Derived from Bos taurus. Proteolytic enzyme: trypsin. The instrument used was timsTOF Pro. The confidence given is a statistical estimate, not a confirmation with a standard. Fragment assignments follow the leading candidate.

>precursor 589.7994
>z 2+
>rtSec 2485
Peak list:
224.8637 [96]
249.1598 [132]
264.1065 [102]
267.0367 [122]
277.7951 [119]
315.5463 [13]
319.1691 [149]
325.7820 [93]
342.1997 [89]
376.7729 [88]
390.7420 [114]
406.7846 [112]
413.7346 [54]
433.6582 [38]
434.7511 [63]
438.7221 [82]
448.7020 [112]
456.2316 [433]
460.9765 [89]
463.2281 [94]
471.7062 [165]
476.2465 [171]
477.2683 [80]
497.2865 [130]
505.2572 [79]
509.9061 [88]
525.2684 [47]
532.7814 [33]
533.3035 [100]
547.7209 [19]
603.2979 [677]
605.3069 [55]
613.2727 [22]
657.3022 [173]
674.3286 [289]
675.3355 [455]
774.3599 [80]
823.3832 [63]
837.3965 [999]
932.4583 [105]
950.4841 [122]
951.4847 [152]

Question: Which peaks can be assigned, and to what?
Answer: y3 319.17, b3 342.20, y4 456.23, a4 477.27, b4 505.26, y5 603.30, y6-NH3 657.30, y6 674.33, y7 837.40, y8-H2O 932.46, y8 950.48

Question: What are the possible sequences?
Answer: {"DLIYAFHGSR": "99%"}

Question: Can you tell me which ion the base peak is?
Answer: At m/z 837.3965: y7, corresponding to the last 7 residues (YAFHGSR), charge 1+.

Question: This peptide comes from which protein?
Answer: Poly [ADP-ribose] polymerase (PARP16, A0A3Q1M0E5), residues 210 to 219.

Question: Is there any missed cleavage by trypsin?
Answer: None.

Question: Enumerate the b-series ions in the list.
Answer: b3 and b4.